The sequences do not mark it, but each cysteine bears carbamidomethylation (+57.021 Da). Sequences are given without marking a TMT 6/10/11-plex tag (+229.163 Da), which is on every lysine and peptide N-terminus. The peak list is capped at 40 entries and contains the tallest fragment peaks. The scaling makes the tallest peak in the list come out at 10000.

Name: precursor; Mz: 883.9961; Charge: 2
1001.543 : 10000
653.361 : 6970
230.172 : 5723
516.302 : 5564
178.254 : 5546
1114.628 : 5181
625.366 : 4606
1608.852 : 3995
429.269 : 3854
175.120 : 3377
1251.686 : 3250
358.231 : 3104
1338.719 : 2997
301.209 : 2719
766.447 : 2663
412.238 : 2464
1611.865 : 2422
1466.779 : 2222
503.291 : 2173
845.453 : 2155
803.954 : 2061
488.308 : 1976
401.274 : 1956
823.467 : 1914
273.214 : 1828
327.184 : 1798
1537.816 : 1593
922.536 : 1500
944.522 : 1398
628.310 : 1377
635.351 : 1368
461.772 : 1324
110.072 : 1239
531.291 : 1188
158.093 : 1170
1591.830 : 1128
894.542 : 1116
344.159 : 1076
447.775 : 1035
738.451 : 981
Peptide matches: {"AGASHIGVTVNGLGER": "very strong"}
Modified residues: only the fixed ones; Elemental formula: C72[13C]4H128N23[15N]O24; Precursor error: +7.8 ppm; Explained intensity: 80%; Bond coverage: 10 of 15; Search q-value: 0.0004; Protein's organism: Desulfitobacterium hafniense; Observed mass: 1765.978 Da
Explained peaks: imm H at 110.07, y1-NH3 at 158.09, y1 at 175.12, tag ion at 230.17, a1 at 273.21, b1 at 301.21, y3-NH3 at 344.16, b2 at 358.23, a3 at 401.27, b3 at 429.27, b8++ at 461.77, a4 at 488.31, b9-H2O++ at 503.29, b4 at 516.30, y5 at 531.29, a5 at 625.37, y6-NH3 at 628.31, b5-H2O at 635.35, b5 at 653.36, a6 at 738.45, b6 at 766.45, b7 at 823.47, y8 at 845.45, a8 at 894.54, b8 at 922.54, y9 at 944.52, y10 at 1001.54, y11 at 1114.63, y12 at 1251.69, y13 at 1338.72, y15 at 1466.78

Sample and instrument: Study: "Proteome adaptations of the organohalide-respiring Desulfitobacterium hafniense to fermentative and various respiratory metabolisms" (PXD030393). Source organism: Desulfitobacterium hafniense DCB-2. Experimental condition: strain: DCB-2; material: cells; extract: OFF-Gel peptide fraction; fraction: 09. Enzyme used for proteolysis: trypsin. MS instrument: Orbitrap Fusion Lumos | fragmentation: HCD.